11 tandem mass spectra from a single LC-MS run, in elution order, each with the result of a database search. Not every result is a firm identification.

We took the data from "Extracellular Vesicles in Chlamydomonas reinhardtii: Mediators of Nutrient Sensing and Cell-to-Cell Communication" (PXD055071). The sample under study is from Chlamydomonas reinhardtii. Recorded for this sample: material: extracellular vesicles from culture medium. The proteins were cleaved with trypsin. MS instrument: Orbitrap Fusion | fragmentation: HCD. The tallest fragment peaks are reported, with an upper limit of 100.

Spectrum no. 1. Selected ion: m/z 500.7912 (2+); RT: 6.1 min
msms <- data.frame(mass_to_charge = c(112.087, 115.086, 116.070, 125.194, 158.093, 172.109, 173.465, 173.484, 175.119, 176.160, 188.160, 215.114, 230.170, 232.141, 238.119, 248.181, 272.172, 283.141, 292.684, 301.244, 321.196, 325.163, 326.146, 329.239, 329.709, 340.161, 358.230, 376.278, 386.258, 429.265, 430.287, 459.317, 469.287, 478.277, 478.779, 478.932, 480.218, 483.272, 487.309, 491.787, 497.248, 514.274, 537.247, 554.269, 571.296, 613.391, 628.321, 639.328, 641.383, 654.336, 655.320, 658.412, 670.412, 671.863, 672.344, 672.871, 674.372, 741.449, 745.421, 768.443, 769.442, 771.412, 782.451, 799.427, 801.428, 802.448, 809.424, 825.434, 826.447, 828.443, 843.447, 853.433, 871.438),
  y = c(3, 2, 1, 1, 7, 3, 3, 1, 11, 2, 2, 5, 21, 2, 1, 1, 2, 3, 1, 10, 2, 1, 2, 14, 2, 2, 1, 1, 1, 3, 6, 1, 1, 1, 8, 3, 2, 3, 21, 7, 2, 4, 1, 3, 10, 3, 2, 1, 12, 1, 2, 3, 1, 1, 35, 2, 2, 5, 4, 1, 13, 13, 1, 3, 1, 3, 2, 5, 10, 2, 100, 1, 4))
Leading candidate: (tmt)-VTGPGQGR, very high, 99%
Mods: a TMT 6/10/11-plex tag on the N-terminus; Matched intensity: 49%; Backbone bonds with an ion: 6 of 7; From protein: Small ribosomal subunit protein uS11c (rps11, Q7YKX3); Stretches of unproven order: P4-G5
Annotated peaks:
- immonium R-17, 112.087
- y1-17, 158.093
- y1, 175.119
- y2-17, 215.114
- cleaved tag, 230.170
- y2, 232.141
- internal PGQ, 283.141
- a1, 301.244
- b1, 329.239
- internal GPGQ, 340.161
- b2, 430.287
- a3, 459.317
- b3, 487.309
- prec-18^2, 491.787
- y5-17, 497.248
- y5, 514.274
- y6-17, 554.269
- y6, 571.296
- a5, 613.391
- b5, 641.383
- y7-18, 654.336
- y7-17, 655.320
- y7, 672.344
- a6, 741.449
- b6, 769.442

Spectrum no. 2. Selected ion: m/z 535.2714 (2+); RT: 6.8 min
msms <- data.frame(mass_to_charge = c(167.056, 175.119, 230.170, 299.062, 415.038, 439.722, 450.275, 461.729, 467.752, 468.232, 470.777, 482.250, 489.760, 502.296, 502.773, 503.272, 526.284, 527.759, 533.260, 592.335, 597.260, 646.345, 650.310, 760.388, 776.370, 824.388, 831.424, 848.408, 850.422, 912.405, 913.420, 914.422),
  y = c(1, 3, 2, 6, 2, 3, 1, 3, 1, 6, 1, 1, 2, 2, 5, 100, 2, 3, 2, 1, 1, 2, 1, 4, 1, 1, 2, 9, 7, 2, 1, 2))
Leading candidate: (tmt)-M(diox)GM(ox)LNAR, low, 40%
Annotated peaks:
- y1, 175.119
- cleaved tag, 230.170
- prec-64^2, 503.272
- b3-64, 533.260
- b3, 597.260
- b4-64, 646.345
- b5-64, 760.388
- b5, 824.388
- b6-64, 831.424

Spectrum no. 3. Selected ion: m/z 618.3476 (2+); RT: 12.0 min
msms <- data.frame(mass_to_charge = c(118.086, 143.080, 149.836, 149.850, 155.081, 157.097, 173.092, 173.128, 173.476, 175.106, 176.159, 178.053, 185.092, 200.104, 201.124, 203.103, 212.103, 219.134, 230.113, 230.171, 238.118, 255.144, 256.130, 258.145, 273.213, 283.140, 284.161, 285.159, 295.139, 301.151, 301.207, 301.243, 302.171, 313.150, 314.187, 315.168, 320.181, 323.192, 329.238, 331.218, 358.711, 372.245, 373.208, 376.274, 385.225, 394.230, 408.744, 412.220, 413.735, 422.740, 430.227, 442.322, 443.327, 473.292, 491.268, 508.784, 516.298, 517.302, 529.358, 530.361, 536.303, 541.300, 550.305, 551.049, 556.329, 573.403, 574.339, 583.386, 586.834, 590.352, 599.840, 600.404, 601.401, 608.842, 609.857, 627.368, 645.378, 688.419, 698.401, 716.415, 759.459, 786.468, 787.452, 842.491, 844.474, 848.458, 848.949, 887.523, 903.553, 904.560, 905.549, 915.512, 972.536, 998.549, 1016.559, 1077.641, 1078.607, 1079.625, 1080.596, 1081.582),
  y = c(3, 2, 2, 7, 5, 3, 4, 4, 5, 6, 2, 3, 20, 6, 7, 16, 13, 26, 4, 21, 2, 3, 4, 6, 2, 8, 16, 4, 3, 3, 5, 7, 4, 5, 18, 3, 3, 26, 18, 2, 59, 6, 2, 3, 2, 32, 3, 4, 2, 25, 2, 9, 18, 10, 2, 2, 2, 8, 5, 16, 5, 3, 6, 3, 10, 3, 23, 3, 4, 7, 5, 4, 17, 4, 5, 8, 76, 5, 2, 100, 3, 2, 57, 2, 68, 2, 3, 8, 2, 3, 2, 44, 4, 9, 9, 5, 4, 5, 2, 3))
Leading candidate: (tmt)-AATTAAAGATTV at M+1, very high, 99%
Mods: a TMT 6/10/11-plex tag on the N-terminus; Matched intensity: 57%; Backbone bonds with an ion: 11 of 11; From protein: Hydroxyproline O-arabinosyltransferase-like domain-containing protein (CHLRE_09g389763v5, A8J175); Stretches of unproven order: none
Annotated peaks:
- y1, 118.086
- internal AA, 143.080
- internal AT-18, 155.081
- internal AT, 173.092
- internal TT-28, 175.106
- internal TT-18, 185.092
- internal AAG, 200.104
- y2-18, 201.124
- internal TT, 203.103
- internal GAT-18, 212.103
- y2, 219.134
- internal GAT, 230.113
- cleaved tag, 230.171
- a1, 273.213
- internal AGAT, 301.151
- b1, 301.207
- y3-18, 302.171
- internal TAAA, 315.168
- y3, 320.181
- b2, 372.245
- y4-18, 373.208
- y5-18, 430.227
- b3, 473.292
- b4-18, 556.329
- b4, 574.339
- prec-18^2, 608.842
- b5-18, 627.368
- b5, 645.378
- a6, 688.419
- b6-18, 698.401
- b6, 716.415
- a7, 759.459
- b7, 787.452
- b8, 844.474
- b9, 915.512
- b10-18, 998.549
- b10, 1016.559

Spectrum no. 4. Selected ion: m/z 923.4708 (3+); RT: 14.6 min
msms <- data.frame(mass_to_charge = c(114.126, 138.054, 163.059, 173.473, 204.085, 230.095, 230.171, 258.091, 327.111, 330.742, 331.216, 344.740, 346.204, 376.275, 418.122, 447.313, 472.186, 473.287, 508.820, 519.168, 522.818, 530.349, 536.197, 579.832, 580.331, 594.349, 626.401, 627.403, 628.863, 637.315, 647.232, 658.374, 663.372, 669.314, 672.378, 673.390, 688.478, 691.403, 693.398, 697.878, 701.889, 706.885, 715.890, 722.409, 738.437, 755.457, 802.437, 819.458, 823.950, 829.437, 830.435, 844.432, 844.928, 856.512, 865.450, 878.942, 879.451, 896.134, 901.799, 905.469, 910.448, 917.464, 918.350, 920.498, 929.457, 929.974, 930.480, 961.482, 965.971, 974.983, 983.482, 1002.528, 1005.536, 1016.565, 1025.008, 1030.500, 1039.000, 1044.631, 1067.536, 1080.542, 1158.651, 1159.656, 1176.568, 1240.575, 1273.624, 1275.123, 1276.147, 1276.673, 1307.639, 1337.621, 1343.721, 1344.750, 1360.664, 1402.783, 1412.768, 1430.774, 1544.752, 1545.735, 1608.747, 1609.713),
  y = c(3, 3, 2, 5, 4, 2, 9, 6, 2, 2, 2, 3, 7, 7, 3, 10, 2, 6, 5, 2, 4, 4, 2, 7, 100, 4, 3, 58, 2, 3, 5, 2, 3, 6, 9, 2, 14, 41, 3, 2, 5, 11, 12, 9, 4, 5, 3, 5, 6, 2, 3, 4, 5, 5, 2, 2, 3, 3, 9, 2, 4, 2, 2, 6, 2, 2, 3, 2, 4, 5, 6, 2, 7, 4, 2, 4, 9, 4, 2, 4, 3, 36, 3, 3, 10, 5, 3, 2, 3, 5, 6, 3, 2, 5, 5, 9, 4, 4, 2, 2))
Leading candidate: (tmt)-TK(tmt)PC(cam)VDPSSPC(cam)C(cam)TQPM(ox)AK(tmt) at M+1, very high, 99%
Mods: a TMT 6/10/11-plex tag on the N-terminus, a TMT 6/10/11-plex tag on K2, carbamidomethylation on C4, carbamidomethylation on C11, carbamidomethylation on C12, oxidation on M16 and a TMT 6/10/11-plex tag on K18; Matched intensity: 76%; Backbone bonds with an ion: 16 of 17; From protein: Pherophorin domain-containing protein (CHLRE_17g710300v5, A0A2K3CPL3); Stretches of unproven order: P3-C4
Annotated peaks:
- internal PC(cam)-28, 230.095
- cleaved tag, 230.171
- internal PC(cam), 258.091
- b1, 331.216
- b2^2, 344.740
- y4^2, 346.204
- y1, 376.275
- internal PC(cam)C(cam), 418.122
- y2, 447.313
- internal PC(cam)VD, 472.186
- b4^2, 473.287
- internal PC(cam)C(cam)T, 519.168
- b5^2, 522.818
- y3-64, 530.349
- b6^2, 580.331
- y3, 594.349
- y4-64, 627.403
- b7^2, 628.863
- y9-64^2, 637.315
- internal PC(cam)C(cam)TQ, 647.232
- b8-18^2, 663.372
- y9^2, 669.314
- b8^2, 672.378
- y4-18, 673.390
- b2, 688.478
- y4, 691.403
- b9-18^2, 706.885
- b9^2, 715.890
- y5-64, 755.457
- y5-17, 802.437
- y5, 819.458
- b11^2, 844.432
- b11^2 iso1, 844.928
- y6-64, 856.512
- prec-64^3, 901.799
- prec-17^3, 917.464
- y6, 920.498
- b13-18^2, 965.971
- b13^2, 974.983
- b14-17^2, 1030.500
- b14^2, 1039.000
- b5, 1044.631
- y7, 1080.542
- b6, 1159.656
- y8-64, 1176.568
- y8, 1240.575
- y9-64, 1273.624
- y9, 1337.621
- y10-64, 1360.664
- a9, 1402.783
- b9-18, 1412.768
- b9, 1430.774
- y12, 1608.747

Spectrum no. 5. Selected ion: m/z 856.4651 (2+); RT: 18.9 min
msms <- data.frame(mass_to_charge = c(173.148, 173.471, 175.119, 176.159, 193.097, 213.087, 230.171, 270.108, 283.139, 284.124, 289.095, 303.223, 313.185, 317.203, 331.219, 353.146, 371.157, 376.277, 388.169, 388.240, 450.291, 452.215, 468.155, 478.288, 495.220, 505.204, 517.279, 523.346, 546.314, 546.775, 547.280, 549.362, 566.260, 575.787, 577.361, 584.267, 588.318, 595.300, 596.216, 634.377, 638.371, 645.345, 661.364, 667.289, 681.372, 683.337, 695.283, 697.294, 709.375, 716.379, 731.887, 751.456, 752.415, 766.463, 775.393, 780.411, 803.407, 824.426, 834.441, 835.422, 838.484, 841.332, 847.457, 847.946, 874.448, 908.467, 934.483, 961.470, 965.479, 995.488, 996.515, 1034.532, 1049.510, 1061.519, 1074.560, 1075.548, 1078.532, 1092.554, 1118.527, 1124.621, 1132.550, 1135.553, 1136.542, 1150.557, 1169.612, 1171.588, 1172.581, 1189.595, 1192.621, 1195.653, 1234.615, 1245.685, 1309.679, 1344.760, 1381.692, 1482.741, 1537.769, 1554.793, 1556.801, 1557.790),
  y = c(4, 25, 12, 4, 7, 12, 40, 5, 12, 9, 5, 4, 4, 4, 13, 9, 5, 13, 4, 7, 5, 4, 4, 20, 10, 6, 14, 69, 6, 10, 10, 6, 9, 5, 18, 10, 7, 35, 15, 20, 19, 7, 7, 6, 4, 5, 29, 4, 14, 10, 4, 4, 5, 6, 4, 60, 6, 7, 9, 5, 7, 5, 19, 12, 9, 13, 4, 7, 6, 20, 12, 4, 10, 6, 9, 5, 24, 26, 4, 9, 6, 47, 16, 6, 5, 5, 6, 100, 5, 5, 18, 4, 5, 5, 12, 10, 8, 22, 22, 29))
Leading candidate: (tmt)-SAEAGASASLN(deam)FK(tmt), very high, 99%
Mods: a TMT 6/10/11-plex tag on the N-terminus, deamidation on N11 and a TMT 6/10/11-plex tag on K13; Matched intensity: 31%; Backbone bonds with an ion: 12 of 12; From protein: Choline transporter-like protein (CHLRE_01g021500v5, A0A2K3E635); Stretches of unproven order: none
Annotated peaks:
- cleaved tag, 230.171
- b1, 317.203
- y1, 376.277
- b2, 388.240
- b3, 517.279
- y2, 523.346
- b4, 588.318
- y3, 638.371
- b5, 645.345
- b6, 716.379
- y4, 751.456
- b7, 803.407
- y5, 838.484
- prec-18^2, 847.457
- prec-17^2, 847.946
- b8, 874.448
- b9, 961.470
- b10, 1074.560
- y9, 1124.621
- b11-18, 1171.588
- b11-17, 1172.581
- b11, 1189.595
- y10, 1195.653

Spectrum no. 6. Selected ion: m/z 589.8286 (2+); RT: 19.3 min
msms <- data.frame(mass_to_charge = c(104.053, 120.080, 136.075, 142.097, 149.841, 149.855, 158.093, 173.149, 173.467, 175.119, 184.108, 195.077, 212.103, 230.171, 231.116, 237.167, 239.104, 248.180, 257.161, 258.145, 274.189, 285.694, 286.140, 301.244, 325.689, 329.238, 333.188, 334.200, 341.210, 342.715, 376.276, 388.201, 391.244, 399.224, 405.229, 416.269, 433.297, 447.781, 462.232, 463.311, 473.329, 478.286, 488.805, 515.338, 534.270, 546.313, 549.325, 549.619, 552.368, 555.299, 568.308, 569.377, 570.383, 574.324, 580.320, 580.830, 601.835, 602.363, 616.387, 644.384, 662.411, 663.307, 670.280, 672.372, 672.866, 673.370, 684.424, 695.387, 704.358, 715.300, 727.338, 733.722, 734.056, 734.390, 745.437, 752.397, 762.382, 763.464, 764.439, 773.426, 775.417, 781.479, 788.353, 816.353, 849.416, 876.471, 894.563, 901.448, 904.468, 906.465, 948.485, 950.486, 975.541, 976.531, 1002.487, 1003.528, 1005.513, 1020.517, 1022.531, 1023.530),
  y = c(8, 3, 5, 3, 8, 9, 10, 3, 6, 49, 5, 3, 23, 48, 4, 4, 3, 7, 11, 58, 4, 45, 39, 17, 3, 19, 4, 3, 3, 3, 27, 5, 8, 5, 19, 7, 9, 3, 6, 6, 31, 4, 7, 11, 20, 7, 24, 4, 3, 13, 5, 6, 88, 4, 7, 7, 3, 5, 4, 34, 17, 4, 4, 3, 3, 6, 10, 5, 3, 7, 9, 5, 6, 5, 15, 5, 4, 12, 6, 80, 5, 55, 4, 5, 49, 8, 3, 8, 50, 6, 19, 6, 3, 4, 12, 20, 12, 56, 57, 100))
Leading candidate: (tmt)-VSVEEMVR at M+1, very high, 99%
Mods: a TMT 6/10/11-plex tag on the N-terminus; Matched intensity: 33%; Backbone bonds with an ion: 7 of 7; From protein: Peptidase C1A papain C-terminal domain-containing protein (CHLRE_17g697300v5, A0A2K3CNP0); Stretches of unproven order: none
Annotated peaks:
- immonium M, 104.053
- y1-17, 158.093
- y1, 175.119
- cleaved tag, 230.171
- y2-17, 257.161
- y2, 274.189
- a1, 301.244
- b1, 329.238
- y3-17, 388.201
- y3, 405.229
- b2, 416.269
- b3, 515.338
- y4, 534.270
- prec-18^2, 580.320
- a4, 616.387
- b4, 644.384
- y5, 663.307
- y6, 762.382
- b5, 773.426
- y7, 849.416
- a6, 876.471
- b6, 904.468
- a7, 975.541
- b7, 1003.528

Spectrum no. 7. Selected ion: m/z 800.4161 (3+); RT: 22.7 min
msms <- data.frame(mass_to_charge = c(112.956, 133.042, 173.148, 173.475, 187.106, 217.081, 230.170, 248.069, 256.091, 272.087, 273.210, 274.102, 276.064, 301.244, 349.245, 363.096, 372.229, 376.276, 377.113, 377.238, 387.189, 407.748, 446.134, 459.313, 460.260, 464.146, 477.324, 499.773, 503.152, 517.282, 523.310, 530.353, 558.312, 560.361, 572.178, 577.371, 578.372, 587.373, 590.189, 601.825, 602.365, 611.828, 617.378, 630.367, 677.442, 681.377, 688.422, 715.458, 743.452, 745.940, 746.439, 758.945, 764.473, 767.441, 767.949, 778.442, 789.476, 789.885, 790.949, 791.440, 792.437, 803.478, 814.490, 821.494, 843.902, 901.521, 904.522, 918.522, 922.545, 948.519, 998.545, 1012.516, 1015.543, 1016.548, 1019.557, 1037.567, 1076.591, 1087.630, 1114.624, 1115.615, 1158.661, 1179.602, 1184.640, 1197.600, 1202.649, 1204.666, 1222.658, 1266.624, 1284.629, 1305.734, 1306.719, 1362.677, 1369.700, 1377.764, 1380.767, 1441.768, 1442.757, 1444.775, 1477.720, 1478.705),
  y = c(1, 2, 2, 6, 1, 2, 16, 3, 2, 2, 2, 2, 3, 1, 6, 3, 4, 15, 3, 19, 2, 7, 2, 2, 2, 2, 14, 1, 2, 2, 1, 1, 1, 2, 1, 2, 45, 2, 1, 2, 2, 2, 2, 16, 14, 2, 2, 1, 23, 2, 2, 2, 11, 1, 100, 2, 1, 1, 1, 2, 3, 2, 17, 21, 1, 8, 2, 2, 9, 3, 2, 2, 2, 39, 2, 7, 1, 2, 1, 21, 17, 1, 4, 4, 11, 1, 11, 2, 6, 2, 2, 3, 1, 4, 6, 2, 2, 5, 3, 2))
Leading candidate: (tmt)-TEGLLASDVSC(cam)DTGSVTTK(tmt), very high, 99%
Mods: a TMT 6/10/11-plex tag on the N-terminus, carbamidomethylation on C11 and a TMT 6/10/11-plex tag on K19; Matched intensity: 56%; Backbone bonds with an ion: 17 of 18; From protein: Uncharacterized protein (CHLRE_07g321400v5, A0A2K3DJ22); Stretches of unproven order: T1-E2
Annotated peaks:
- immonium C(cam), 133.042
- internal VS, 187.106
- internal DT, 217.081
- cleaved tag, 230.170
- internal SC(cam), 248.069
- internal ASD-18, 256.091
- internal ASD, 274.102
- internal C(cam)D, 276.064
- internal SC(cam)D, 363.096
- y1, 376.276
- internal C(cam)DT, 377.113
- internal LASD, 387.189
- y2-18, 459.313
- b2, 460.260
- internal SC(cam)DT, 464.146
- y2, 477.324
- b3, 517.282
- y3-18, 560.361
- y3, 578.372
- b4, 630.367
- y4, 677.442
- a5, 715.458
- b5, 743.452
- y5, 764.473
- y6-18, 803.478
- b6, 814.490
- y6, 821.494
- b7, 901.521
- y7, 922.545
- b8-18, 998.545
- b8, 1016.548
- y8-18, 1019.557
- y8, 1037.567
- b9, 1115.615
- b10-18, 1184.640
- y9, 1197.600
- b10, 1202.649
- y10-18, 1266.624
- y10, 1284.629
- b11, 1362.677

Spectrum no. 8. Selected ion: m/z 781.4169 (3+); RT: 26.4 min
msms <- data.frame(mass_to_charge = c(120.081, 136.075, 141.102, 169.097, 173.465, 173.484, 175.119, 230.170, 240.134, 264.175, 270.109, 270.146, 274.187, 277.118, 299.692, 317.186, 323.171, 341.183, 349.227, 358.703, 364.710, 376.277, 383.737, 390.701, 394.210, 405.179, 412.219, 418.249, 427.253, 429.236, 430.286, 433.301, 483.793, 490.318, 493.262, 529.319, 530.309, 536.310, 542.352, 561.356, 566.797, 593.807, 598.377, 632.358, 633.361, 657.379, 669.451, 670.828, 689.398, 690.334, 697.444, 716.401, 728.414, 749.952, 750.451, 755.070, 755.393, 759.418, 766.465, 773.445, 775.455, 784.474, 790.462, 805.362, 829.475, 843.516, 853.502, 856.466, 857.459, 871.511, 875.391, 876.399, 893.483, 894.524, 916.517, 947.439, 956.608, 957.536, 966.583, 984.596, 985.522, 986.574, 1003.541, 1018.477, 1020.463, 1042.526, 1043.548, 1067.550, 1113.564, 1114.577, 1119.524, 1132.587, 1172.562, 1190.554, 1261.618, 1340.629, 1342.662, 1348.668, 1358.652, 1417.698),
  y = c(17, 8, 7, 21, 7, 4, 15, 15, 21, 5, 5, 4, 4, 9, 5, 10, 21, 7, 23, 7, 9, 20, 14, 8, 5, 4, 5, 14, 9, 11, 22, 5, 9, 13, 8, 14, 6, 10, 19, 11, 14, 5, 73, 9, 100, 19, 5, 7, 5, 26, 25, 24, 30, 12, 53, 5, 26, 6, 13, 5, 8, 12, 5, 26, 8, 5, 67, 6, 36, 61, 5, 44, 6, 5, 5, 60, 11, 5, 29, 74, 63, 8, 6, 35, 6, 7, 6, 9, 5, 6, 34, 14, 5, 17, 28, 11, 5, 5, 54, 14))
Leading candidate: (tmt)-SLPAVSSLPAATAAADC(cam)NAAVR, very high, 99%
Mods: a TMT 6/10/11-plex tag on the N-terminus and carbamidomethylation on C17; Matched intensity: 47%; Backbone bonds with an ion: 16 of 21; Stretches of unproven order: S1-L2, P3-A4, P9-A10, N18-A20
Annotated peaks:
- internal PA-28, 141.102
- internal PA, 169.097
- y1, 175.119
- cleaved tag, 230.170
- internal PAA, 240.134
- y2, 274.187
- internal PAAT, 341.183
- internal PAATA, 412.219
- b2, 430.286
- y5, 530.309
- b4, 598.377
- a5, 669.451
- y14-18^2, 670.828
- y6, 690.334
- b5, 697.444
- b6-18, 766.465
- b6, 784.474
- y7, 805.362
- a7, 843.516
- b7-18, 853.502
- b7, 871.511
- y8, 876.399
- y9, 947.439
- b8-18, 966.583
- b8, 984.596
- y10, 1018.477
- y11, 1119.524
- y12-18, 1172.562
- y12, 1190.554
- y14-18, 1340.629
- y14, 1358.652

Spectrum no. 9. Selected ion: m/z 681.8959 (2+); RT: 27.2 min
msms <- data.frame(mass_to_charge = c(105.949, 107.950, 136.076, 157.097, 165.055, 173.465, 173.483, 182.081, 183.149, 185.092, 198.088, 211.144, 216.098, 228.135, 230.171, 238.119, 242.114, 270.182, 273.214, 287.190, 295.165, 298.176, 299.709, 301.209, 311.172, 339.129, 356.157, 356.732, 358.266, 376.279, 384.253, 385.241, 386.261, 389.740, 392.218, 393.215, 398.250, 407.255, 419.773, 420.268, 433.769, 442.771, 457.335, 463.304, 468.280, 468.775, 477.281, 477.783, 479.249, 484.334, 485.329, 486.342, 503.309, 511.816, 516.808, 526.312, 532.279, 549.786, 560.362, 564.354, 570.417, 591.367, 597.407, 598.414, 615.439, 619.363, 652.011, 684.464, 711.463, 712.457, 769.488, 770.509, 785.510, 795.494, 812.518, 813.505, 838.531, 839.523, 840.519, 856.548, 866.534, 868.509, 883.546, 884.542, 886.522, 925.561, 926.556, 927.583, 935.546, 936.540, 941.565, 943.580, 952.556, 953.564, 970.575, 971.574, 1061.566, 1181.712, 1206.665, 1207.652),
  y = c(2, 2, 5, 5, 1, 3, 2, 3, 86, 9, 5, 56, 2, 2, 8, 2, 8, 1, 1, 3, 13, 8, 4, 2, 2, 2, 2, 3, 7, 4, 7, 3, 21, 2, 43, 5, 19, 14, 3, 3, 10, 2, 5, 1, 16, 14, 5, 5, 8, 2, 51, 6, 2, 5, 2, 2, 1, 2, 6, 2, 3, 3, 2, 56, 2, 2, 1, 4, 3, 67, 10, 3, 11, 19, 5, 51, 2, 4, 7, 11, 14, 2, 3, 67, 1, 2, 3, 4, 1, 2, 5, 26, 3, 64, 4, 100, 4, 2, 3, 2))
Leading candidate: (tmt)-GVVLNTASPIY, very high, 99%
Mods: a TMT 6/10/11-plex tag on the N-terminus; Matched intensity: 76%; Backbone bonds with an ion: 10 of 10; Stretches of unproven order: none
Annotated peaks:
- immonium Y, 136.076
- internal SP-28, 157.097
- y1, 182.081
- internal PI-28, 183.149
- internal SP, 185.092
- internal NT-18, 198.088
- internal PI, 211.144
- internal NT, 216.098
- internal LN, 228.135
- cleaved tag, 230.171
- b1, 287.190
- y2, 295.165
- internal SPI, 298.176
- a2, 358.266
- b2, 386.261
- y3, 392.218
- a3, 457.335
- y4, 479.249
- b3, 485.329
- y5-18, 532.279
- a4, 570.417
- b4, 598.414
- a5, 684.464
- b5, 712.457
- a6, 785.510
- b6-18, 795.494
- b6, 813.505
- a7, 856.548
- b7-18, 866.534
- b7, 884.542
- a8, 943.580
- b8-18, 953.564
- b8, 971.574
- b10, 1181.712

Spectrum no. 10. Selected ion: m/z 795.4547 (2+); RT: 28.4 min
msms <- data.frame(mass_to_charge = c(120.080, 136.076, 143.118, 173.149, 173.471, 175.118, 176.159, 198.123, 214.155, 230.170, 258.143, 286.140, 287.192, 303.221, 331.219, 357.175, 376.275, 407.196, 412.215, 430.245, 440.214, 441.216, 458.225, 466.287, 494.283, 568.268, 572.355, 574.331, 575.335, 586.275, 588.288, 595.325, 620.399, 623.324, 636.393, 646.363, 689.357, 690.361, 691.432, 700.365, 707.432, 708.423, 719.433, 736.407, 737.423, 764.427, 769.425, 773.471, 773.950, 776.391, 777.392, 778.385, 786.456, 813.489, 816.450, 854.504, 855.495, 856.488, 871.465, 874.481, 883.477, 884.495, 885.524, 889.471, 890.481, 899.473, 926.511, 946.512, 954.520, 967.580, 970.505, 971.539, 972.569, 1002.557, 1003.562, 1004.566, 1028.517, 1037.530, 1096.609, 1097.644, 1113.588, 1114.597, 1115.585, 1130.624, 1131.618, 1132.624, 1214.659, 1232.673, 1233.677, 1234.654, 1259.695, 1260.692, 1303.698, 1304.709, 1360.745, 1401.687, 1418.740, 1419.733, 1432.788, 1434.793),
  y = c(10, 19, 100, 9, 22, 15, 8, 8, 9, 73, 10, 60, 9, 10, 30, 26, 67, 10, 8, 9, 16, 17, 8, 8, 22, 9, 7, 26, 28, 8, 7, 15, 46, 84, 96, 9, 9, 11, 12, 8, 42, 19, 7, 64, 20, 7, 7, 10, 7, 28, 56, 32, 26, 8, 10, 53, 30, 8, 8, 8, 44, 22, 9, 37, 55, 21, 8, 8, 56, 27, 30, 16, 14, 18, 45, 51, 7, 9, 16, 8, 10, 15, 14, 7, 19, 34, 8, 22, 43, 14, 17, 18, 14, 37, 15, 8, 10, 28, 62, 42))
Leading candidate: (tmt)-TYEIFAP(ox)FK(tmt), moderate, 75%
Annotated peaks:
- immonium F, 120.080
- immonium Y, 136.076
- cleaved tag, 230.170
- a1, 303.221
- b1, 331.219
- y1, 376.275
- a2, 466.287
- b2, 494.283
- a3, 595.325
- b3, 623.324
- y3, 636.393
- y4, 707.432
- b4, 736.407
- prec-18^2, 786.456
- y5, 854.504
- b5, 883.477
- b6, 954.520
- y6, 967.580
- y7, 1096.609
- y8, 1259.695
- y8 iso1, 1260.692

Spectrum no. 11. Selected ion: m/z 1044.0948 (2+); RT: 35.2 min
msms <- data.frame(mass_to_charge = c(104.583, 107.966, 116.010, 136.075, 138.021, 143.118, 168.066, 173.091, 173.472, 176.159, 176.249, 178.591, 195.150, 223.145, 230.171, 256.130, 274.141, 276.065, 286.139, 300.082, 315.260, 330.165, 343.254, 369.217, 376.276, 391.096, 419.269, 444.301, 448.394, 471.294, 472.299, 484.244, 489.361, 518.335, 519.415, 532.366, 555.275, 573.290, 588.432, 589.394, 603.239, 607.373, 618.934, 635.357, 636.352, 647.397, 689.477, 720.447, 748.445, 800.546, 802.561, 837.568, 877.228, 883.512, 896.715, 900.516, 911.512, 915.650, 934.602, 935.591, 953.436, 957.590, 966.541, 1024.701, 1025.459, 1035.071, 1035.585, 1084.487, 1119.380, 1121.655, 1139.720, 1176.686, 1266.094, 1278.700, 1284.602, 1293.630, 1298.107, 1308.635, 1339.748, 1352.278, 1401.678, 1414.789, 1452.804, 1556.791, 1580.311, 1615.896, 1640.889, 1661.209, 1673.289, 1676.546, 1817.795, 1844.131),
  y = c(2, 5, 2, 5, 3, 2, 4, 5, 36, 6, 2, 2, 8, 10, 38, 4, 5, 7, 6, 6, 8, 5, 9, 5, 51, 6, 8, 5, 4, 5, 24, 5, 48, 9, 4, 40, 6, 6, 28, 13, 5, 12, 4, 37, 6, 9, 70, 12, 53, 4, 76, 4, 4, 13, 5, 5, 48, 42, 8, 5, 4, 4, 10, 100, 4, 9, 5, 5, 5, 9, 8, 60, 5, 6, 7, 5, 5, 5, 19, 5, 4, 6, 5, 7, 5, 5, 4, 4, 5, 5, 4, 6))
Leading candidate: (tmt)-LEYLYPLYVD(cam)GVK(tmt), low, 40%
Annotated peaks:
- immonium Y, 136.075
- cleaved tag, 230.171
- a1, 315.260
- b1, 343.254
- y1, 376.276
- a2, 444.301
- b2, 472.299
- y3, 532.366
- a3, 607.373
- b3, 635.357
- a4, 720.447
- b4, 748.445
- a5, 883.512
- b5, 911.512
- y6, 966.541
- prec-17^2, 1035.585
- b7, 1121.655
- y8, 1176.686
- y9, 1339.748
- y11, 1615.896